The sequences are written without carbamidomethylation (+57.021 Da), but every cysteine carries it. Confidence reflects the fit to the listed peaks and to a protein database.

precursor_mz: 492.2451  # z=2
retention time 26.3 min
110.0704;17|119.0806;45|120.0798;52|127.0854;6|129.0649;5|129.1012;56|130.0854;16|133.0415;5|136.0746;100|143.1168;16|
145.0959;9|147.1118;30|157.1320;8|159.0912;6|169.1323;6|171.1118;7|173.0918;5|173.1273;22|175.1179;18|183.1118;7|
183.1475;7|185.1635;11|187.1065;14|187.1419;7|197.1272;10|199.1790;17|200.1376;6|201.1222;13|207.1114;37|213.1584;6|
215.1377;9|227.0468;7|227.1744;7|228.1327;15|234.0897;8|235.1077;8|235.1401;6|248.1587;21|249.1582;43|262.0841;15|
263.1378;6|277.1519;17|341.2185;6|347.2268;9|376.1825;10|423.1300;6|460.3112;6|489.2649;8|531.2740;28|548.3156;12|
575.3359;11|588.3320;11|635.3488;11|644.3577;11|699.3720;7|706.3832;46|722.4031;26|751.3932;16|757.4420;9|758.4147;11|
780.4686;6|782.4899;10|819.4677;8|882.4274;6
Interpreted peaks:
y1 +K 147.1118
y2 +T 248.1587
y3 +V 347.2268
y4 +I 460.3112
y5 +D 575.3359
y6 +F 722.4031
y7 +C 882.4274
b2 +TC 262.0841
y1-H2O 129.1012
y1-NH3 130.0854
a2 234.0897
int(FDI) 376.1825
int(CFD) 423.1300
imm. F 120.0798
imm. C(cam) 133.0415
Putative peptide: TCFDIVTK 99%
Calculated monoisotopic mass: 982.4794 Da | Mass error: -3.8 ppm | Explained intensity: 28% | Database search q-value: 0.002

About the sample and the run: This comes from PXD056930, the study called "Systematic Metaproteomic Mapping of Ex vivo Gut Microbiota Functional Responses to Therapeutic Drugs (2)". Recorded for this sample: organism: human gut metagenome; material: feces (ex vivo cultured gut microbiota). Protein cleavage by trypsin. Acquisition: HCD on Orbitrap Exploris 480.